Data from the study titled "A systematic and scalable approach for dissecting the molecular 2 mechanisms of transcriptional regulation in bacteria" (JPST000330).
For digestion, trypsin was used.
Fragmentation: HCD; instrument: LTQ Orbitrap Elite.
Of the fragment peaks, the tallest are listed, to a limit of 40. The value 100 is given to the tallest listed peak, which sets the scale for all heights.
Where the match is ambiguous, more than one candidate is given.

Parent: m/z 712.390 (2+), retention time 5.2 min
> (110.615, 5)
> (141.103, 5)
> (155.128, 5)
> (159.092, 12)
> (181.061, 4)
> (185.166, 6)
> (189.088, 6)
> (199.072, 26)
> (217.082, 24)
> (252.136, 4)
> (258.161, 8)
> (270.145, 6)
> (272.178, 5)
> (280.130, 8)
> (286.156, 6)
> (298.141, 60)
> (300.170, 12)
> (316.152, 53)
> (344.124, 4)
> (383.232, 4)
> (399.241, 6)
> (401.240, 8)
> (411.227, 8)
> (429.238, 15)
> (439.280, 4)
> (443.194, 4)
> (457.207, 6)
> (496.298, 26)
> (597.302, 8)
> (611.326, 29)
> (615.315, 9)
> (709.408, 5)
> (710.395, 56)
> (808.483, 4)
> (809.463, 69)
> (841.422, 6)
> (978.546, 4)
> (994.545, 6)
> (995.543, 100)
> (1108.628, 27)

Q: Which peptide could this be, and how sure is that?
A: ESVIWVVDGGNIK[Label:13C(6)15N(2)] - secure, 99%

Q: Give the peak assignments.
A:
  155.128 y1
  159.092 Imm-W
  189.088 a2
  199.072 b2-H2O
  217.082 b2
  258.161 int WV-CO
  272.178 int IW-CO
  286.156 int WV
  298.141 b3-H2O
  300.170 int IW
  316.152 b3
  344.124 int DGGN
  399.241 int VIW
  401.240 a4
  411.227 b4-H2O
  429.238 b4
  439.280 y4
  496.298 y5
  597.302 b5-H2O
  611.326 y6
  615.315 b5
  710.395 y7
  809.463 y8
  995.543 y9
  1108.628 y10

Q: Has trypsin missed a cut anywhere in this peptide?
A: None.